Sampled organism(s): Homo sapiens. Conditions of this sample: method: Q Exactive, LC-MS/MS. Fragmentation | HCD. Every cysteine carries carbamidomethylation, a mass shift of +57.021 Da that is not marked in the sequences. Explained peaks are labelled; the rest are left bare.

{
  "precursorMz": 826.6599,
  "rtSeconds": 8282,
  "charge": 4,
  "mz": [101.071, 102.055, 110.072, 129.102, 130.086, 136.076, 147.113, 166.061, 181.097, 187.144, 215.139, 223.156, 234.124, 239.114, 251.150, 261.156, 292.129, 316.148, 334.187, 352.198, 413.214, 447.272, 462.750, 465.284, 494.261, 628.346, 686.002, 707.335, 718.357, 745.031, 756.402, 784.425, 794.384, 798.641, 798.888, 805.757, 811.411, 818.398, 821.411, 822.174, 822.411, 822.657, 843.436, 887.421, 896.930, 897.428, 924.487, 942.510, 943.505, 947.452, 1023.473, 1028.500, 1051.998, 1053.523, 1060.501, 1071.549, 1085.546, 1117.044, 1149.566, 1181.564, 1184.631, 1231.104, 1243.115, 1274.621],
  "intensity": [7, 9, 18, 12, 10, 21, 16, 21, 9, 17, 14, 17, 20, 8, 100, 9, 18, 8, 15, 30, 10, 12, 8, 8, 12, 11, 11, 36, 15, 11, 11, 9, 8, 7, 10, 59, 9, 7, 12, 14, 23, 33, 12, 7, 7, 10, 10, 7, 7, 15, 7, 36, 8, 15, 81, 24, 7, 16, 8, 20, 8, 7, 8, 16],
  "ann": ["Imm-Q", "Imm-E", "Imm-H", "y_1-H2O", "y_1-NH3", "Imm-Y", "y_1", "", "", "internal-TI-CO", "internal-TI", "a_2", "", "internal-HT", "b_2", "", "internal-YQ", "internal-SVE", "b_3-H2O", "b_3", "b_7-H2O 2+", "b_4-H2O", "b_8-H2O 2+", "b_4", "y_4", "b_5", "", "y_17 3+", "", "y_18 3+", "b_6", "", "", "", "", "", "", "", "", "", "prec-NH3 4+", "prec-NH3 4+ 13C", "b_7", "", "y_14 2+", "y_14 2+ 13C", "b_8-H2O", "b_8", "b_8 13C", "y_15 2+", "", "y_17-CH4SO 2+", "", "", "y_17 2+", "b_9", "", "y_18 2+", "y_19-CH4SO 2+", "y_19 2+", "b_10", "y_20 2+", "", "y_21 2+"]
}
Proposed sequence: LHTIYQSVELPETHQM(ox)LLQTCRDFAEK 99%
Elemental formula: C144H227N39O46S2 | Theoretical neutral mass: 3302.6064 Da | Precursor mass error: +1.2 ppm | Matched intensity: 74% | Bond coverage: 13 of 26 | From protein: Short-chain specific acyl-CoA dehydrogenase, mitochondrial (ACADS, P16219) | Position in protein: 25-51 | Organism: Homo sapiens | Observed mass: 3302.610 Da